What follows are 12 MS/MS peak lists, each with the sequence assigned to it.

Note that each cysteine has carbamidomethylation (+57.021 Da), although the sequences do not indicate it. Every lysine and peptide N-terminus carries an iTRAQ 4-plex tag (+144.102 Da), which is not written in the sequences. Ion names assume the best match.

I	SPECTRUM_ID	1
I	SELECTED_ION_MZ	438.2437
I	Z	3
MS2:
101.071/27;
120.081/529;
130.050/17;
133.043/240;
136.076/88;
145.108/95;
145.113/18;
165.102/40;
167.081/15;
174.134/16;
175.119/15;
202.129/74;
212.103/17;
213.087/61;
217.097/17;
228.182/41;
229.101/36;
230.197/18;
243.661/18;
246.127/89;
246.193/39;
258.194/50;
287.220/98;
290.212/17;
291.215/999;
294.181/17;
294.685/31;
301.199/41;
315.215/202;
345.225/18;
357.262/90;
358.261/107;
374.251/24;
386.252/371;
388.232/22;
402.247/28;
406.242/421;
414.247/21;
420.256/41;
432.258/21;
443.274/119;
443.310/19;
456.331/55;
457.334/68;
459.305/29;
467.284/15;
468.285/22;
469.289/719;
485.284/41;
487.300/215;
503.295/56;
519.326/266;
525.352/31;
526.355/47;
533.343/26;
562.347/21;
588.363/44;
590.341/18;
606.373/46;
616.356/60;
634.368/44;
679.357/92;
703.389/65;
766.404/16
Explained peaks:
ion	m/z
y1 +K	291.22
y2 +D	406.24
y3 +L	519.33
y4 +C	679.36
b1 +G	202.13
b2 +L	315.22
b3 +A	386.25
b4 +T	487.30
b5 +F	634.37
y2-H2O	388.23
b4-H2O	469.29
b5-H2O	616.36
a1	174.13
a2	287.22
a3	358.26
a4	459.31
a5	606.37
immonium F	120.08
immonium C(cam)	133.04
cleaved tag	145.11
Sequences that fit:
1. GLATFCLDK - 99%
Modifications: only the fixed ones; Bonds covered: 8 of 8

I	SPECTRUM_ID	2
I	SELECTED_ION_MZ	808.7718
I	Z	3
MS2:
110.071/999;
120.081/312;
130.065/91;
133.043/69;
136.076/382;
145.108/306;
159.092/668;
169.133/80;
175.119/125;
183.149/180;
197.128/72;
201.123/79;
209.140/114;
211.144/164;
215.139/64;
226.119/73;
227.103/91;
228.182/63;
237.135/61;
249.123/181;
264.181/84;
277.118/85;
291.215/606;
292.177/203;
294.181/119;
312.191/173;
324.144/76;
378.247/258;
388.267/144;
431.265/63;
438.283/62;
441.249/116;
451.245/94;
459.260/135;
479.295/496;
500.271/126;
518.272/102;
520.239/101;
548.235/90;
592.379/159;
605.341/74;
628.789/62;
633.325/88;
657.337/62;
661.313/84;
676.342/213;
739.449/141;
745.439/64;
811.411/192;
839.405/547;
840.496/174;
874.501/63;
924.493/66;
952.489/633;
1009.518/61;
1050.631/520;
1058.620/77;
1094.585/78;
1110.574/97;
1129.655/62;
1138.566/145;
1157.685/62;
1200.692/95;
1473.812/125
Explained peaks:
ion	m/z
y1 +K	291.22
y2 +S	378.25
y3 +T	479.30
y4 +I	592.38
y5 +F	739.45
y6 +T	840.50
y8 +PL	1050.63
b1 +F	292.18
b3 +PE	518.27
b5 +TG	676.34
b6 +Y	839.41
b7 +L	952.49
b8 +W	1138.57
a1	264.18
a6	811.41
a7	924.49
a8	1110.57
int VP-CO	169.13
int PL-CO	183.15
int VP	197.13
int HV-CO	209.14
int PL	211.14
int LT	215.14
int PE	227.10
int HV	237.14
int TF	249.12
int PLT-H2O	294.18
int PLT	312.19
int WH	324.14
int PLTF	459.26
int PETGY	548.24
immonium H	110.07
immonium F	120.08
immonium Y	136.08
immonium W	159.09
cleaved tag	145.11
Sequences that fit:
1. FPETGYLWHVPLTFITSK - 90%
Modifications: only the fixed ones; Bonds covered: 13 of 17

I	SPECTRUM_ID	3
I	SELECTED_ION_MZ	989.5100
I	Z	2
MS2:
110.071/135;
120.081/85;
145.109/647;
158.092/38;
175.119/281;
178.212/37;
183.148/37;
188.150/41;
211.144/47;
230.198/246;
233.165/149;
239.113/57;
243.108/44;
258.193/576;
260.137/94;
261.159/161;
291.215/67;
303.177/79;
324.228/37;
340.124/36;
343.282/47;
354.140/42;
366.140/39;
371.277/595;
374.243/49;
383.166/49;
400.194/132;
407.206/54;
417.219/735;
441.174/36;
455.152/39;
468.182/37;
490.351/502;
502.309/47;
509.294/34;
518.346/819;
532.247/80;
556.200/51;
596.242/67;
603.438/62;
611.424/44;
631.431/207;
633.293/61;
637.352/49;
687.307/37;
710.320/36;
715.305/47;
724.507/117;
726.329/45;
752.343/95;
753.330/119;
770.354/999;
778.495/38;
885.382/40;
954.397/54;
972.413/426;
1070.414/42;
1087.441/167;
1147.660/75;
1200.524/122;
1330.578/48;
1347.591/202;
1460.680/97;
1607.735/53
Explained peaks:
ion	m/z
y1 +R	175.12
y2 +Q	303.18
y3 +N	417.22
y4 +D	532.25
y5 +T	633.29
y6 +H	770.35
y7 +D	885.38
y8 +S	972.41
y9 +D	1087.44
y10 +I	1200.52
y11 +F	1347.59
y12 +I	1460.68
y13 +F	1607.74
b1 +I	258.19
b2 +L	371.28
b3 +F	518.35
b4 +I	631.43
b5 +F	778.50
y1-NH3	158.09
y3-NH3	400.19
y6-H2O	752.34
y6-NH3	753.33
y8-H2O	954.40
y9-NH3	1070.41
a1	230.20
a2	343.28
a3	490.35
a4	603.44
int LF-CO	233.17
int HT	239.11
int NQ	243.11
int LF	261.16
int SDH	340.12
int DHT	354.14
int LFI	374.24
int SDHT	441.17
int DSDH	455.15
int HTDN	468.18
immonium H	110.07
immonium F	120.08
cleaved tag	145.11
Sequences that fit:
1. ILFIFIDSDHTDNQR - 99%
Modifications: only the fixed ones; Bonds covered: 14 of 14

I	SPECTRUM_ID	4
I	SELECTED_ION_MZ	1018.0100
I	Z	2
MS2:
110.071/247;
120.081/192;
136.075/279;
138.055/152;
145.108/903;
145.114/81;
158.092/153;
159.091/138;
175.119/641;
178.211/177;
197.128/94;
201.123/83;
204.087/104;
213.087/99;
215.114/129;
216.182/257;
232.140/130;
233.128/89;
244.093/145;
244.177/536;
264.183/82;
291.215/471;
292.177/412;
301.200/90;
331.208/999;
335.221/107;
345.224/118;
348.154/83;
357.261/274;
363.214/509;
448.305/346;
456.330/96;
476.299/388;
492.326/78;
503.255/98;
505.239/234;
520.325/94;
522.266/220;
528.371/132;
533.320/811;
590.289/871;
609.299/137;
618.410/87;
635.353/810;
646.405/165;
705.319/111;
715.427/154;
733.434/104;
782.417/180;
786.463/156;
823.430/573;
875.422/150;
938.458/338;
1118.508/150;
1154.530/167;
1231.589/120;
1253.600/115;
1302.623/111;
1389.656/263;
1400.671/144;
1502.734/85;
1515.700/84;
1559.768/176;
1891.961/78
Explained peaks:
ion	m/z
y1 +R	175.12
y4 +PYS	522.27
y5 +S	609.30
y7 +TI	823.43
y8 +D	938.46
y10 +TD	1154.53
y11 +V	1253.60
y12 +F	1400.67
y13 +D	1515.70
b1 +V	244.18
b2 +L	357.26
b3 +Y	520.33
b4 +D	635.35
b5 +F	782.42
y1-NH3	158.09
y4-NH3	505.24
a1	216.18
a3	492.33
int SPY	348.15
immonium F	120.08
immonium Y	136.08
cleaved tag	145.11
Sequences that fit:
1. VLYDFVTDDTISPYSR - 99%
Modifications: only the fixed ones; Bonds covered: 11 of 15

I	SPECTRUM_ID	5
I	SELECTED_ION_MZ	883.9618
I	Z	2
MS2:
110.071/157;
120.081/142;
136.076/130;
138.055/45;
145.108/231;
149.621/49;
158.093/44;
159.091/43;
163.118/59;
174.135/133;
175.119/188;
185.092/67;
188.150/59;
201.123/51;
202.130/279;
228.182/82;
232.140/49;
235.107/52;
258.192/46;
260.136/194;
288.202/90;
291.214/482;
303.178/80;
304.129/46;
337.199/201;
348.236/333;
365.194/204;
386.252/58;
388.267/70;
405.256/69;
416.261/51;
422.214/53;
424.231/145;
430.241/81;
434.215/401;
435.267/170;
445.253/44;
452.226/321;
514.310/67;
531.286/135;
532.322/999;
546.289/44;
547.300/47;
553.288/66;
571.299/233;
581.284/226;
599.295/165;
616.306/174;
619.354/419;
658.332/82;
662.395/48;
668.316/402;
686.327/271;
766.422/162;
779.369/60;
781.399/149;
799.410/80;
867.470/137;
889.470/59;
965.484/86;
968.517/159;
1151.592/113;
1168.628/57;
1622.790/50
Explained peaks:
ion	m/z
y1 +K	291.21
y2 +G	348.24
y3 +S	435.27
y4 +P	532.32
y5 +S	619.35
y6 +F	766.42
y7 +T	867.47
y8 +T	968.52
y10 +SL	1168.63
b1 +G	202.13
b2 +Y	365.19
b3 +S	452.23
b4 +F	599.30
b5 +S	686.33
b6 +L	799.41
y4-H2O	514.31
b3-H2O	434.22
b4-H2O	581.28
b5-H2O	668.32
b6-H2O	781.40
a1	174.14
a2	337.20
a3	424.23
a4	571.30
a5	658.33
int SP	185.09
int SL	201.12
int SF	235.11
immonium F	120.08
immonium Y	136.08
cleaved tag	145.11
Sequences that fit:
1. GYSFSLTTFSPSGK - 99%
Modifications: only the fixed ones; Bonds covered: 13 of 13

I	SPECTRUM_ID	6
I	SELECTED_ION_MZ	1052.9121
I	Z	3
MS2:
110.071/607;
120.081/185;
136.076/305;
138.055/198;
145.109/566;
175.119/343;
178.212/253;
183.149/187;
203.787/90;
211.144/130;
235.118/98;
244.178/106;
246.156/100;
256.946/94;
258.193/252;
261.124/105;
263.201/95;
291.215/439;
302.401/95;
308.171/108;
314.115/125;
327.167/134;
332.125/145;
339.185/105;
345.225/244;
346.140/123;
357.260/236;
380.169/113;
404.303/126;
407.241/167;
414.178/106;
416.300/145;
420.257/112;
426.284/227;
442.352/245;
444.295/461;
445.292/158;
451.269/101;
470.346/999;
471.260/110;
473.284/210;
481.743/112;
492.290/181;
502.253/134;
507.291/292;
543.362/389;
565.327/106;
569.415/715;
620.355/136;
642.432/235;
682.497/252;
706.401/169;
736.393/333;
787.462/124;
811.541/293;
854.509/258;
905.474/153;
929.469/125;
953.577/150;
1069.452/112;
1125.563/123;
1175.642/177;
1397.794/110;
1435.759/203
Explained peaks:
ion	m/z
y1 +K	291.22
y2 +E	420.26
y3 +S	507.29
y5 +TQ	736.39
y9	1175.64
y11 +PY	1435.76
b1 +I	258.19
b2 +S	345.23
b3 +V	444.30
b4 +V	543.36
b5 +V	642.43
b3-H2O	426.28
b7-H2O	854.51
b8-H2O	953.58
a3	416.30
int PTQ	327.17
int THVL	451.27
int QITQ	471.26
immonium H	110.07
immonium Y	136.08
cleaved tag	145.11
Sequences that fit:
1. ISVVVETVYTHVLHPYPTQITQSEK - 90%
Modifications: only the fixed ones; Bonds covered: 11 of 24

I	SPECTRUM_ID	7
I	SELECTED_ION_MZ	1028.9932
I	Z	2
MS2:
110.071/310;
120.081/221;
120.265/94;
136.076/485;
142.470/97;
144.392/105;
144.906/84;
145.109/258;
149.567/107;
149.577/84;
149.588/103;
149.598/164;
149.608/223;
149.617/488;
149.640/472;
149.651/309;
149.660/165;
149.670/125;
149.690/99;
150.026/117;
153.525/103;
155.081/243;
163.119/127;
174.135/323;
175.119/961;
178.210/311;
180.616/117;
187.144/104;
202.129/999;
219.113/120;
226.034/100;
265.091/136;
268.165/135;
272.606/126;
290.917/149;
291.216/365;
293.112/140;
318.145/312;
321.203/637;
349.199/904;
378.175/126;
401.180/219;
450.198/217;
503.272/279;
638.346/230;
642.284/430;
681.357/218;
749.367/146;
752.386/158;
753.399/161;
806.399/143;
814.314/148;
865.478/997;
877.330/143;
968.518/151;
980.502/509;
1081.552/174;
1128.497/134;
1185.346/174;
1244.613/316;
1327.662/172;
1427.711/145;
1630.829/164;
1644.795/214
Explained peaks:
ion	m/z
y1 +R	175.12
y5	681.36
y6 +A	752.39
y7 +L	865.48
y8 +D	980.50
y9 +T	1081.55
y10 +Y	1244.61
b1 +G	202.13
b2 +F	349.20
b4 +PG	503.27
y3-NH3	450.20
y14-CH4SO	1644.80
a1	174.14
a2	321.20
int PG	155.08
int YE	293.11
int PGY	318.15
immonium F	120.08
immonium Y	136.08
cleaved tag	145.11
Sequences that fit:
1. GFPGYM(+15.99)YTDLATIYER - 99%
Modifications: oxidation on M6; Bonds covered: 10 of 15

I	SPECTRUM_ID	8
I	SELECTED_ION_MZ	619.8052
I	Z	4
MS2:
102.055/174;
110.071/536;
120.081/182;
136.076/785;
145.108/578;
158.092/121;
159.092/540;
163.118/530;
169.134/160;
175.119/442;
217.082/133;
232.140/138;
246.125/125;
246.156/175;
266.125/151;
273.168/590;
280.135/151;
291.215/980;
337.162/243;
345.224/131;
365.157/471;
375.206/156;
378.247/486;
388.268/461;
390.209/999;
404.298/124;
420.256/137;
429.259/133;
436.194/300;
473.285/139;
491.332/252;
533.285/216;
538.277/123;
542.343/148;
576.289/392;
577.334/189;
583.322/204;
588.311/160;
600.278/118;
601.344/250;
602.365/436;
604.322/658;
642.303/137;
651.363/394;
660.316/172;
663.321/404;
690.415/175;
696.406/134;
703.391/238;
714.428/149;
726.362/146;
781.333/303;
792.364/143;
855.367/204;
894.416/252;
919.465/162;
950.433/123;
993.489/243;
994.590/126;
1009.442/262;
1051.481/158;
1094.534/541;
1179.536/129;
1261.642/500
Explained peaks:
ion	m/z
y1 +R	175.12
y2 +G	232.14
y4 +GT	390.21
y5 +W	576.29
y6 +S	663.32
y7 +E	792.36
y9 +SA	950.43
y10 +T	1051.48
y11 +Q	1179.54
b1 +Q	273.17
b3 +PY	533.29
b4 +A	604.32
b5 +V	703.39
b7 +SE	919.47
y1-NH3	158.09
y5-NH3++	280.14
int AGH	266.13
immonium E	102.06
immonium H	110.07
immonium Y	136.08
immonium W	159.09
cleaved tag	145.11
Sequences that fit:
1. QPYAVSELAGHQTSAESWGTGR - 99%
Modifications: only the fixed ones; Bonds covered: 14 of 21

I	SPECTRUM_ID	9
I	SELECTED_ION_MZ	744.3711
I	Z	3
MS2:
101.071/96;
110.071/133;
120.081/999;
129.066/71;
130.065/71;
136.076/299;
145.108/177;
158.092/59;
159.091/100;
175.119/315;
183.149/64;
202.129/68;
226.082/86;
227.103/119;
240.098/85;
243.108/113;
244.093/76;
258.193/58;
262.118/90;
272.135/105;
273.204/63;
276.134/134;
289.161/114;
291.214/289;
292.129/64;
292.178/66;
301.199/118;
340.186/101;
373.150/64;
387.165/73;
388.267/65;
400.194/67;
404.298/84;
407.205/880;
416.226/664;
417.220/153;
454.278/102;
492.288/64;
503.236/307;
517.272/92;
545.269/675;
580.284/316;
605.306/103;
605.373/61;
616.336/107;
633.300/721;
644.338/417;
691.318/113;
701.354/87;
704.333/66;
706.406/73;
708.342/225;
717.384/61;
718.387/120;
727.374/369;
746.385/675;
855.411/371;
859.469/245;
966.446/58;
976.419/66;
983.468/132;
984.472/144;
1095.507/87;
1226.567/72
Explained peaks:
ion	m/z
y1 +R	175.12
y2 +N	289.16
y3 +Q	417.22
y4 +Y	580.28
y5 +Q	708.34
y6 +F	855.41
y7 +Q	983.47
b1 +F	292.18
b2 +D	407.21
b4 +PE	633.30
b5 +L	746.39
b6 +L	859.47
y1-NH3	158.09
y2-NH3	272.14
y3-NH3	400.19
y5-NH3	691.32
y7-NH3	966.45
a4	605.31
a5	718.39
int PE	227.10
int NQ	243.11
int FN	262.12
int QF	276.13
int QY	292.13
int PEL	340.19
immonium Q	101.07
immonium F	120.08
immonium Y	136.08
cleaved tag	145.11
y7 M+1	984.47
Sequences that fit:
1. FDPELLFNQQFQYQNR - 99%
Modifications: only the fixed ones; Bonds covered: 12 of 15

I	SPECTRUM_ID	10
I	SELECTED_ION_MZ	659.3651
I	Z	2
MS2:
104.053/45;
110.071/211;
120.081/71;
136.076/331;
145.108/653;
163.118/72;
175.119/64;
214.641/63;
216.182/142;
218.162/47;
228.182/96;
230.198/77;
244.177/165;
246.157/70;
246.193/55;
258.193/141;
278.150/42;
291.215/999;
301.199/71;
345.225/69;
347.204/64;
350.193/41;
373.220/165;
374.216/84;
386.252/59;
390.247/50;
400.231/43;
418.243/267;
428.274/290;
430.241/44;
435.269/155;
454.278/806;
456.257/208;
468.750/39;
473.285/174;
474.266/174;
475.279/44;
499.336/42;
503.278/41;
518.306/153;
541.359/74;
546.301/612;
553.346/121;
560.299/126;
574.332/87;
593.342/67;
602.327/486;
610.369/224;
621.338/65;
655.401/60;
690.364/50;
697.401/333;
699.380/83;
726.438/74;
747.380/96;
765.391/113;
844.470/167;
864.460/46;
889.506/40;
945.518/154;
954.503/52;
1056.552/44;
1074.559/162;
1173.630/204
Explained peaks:
ion	m/z
y1 +K	291.22
y2 +Y	454.28
y3 +V	553.35
y4 +G	610.37
y5 +S	697.40
y6 +F	844.47
y7 +T	945.52
y8 +E	1074.56
b1 +V	244.18
b2 +E	373.22
b3 +T	474.27
b4 +F	621.34
b6 +SG	765.39
b7 +V	864.46
y4-NH3	593.34
y8-H2O	1056.55
b3-H2O	456.26
b5-H2O	690.36
b6-H2O	747.38
a1	216.18
a2	345.23
immonium F	120.08
immonium Y	136.08
cleaved tag	145.11
Sequences that fit:
1. VETFSGVYK - 99%
Modifications: only the fixed ones; Bonds covered: 8 of 8

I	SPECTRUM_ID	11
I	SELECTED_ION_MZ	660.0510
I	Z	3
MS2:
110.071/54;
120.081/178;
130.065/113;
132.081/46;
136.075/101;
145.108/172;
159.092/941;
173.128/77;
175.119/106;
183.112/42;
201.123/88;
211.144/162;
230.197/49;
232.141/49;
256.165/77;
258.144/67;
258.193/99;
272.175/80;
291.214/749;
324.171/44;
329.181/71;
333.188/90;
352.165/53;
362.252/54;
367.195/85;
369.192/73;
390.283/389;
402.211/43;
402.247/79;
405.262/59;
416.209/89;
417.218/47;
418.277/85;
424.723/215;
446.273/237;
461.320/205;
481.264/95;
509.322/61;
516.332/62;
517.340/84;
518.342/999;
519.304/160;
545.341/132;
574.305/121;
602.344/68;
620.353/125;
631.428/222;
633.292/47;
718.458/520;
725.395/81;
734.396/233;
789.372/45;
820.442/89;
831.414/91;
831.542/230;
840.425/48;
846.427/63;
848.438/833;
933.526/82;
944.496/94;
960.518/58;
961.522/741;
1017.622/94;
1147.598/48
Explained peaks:
ion	m/z
y1 +K	291.21
y2 +V	390.28
y3 +A	461.32
y4 +G	518.34
y5 +L	631.43
y6 +S	718.46
y7 +I	831.54
y8 +W	1017.62
b1 +I	258.19
b2 +F	405.26
b3 +N	519.30
b4 +T	620.35
b5 +N	734.40
b6 +N	848.44
b7 +L	961.52
b8 +W	1147.60
b4-H2O	602.34
b6-NH3	831.41
b7-NH3	944.50
a1	230.20
a6	820.44
a7	933.53
int IS-CO	173.13
int IS-H2O	183.11
int IS	201.12
int SLG	258.14
int SLGA	329.18
immonium F	120.08
immonium W	159.09
cleaved tag	145.11
Sequences that fit:
1. IFNTNNLWISLGAVK - 99%
Modifications: only the fixed ones; Bonds covered: 14 of 14

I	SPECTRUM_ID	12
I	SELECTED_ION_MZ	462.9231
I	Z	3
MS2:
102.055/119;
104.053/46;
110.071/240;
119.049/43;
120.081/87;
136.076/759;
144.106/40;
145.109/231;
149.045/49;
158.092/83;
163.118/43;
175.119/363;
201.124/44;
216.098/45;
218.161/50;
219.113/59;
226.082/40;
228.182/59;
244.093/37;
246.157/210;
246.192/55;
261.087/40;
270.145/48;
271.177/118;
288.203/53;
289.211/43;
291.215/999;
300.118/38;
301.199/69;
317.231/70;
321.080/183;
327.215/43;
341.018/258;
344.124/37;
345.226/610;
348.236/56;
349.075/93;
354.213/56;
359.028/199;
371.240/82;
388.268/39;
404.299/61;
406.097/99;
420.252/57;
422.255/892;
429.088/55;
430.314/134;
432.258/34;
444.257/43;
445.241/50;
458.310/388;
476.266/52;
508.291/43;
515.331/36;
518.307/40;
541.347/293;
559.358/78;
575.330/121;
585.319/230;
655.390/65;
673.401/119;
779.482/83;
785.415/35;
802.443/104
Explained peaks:
ion	m/z
y1 +K	291.22
y2 +M	422.26
y3 +Y	585.32
b1 +T	246.16
b2 +V	345.23
b3 +I	458.31
b4 +T	559.36
b5 +N	673.40
b6 +E	802.44
b2-H2O	327.22
b4-H2O	541.35
b5-H2O	655.39
b6-NH3	785.42
a1	218.16
a2	317.23
a3	430.31
int TN	216.10
int NE-H2O	226.08
int NE	244.09
immonium E	102.06
immonium M	104.05
immonium Y	136.08
cleaved tag	145.11
Sequences that fit:
1. TVITNEYMK - 99%
Modifications: only the fixed ones; Bonds covered: 8 of 8

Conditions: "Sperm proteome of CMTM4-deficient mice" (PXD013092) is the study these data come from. The sample originates from Mus musculus. Sample conditions: material: sperm; itraq mix: Cmtm4 knockout and wild type. Proteolytic enzyme: trypsin. Note that the instrument was Q Exactive.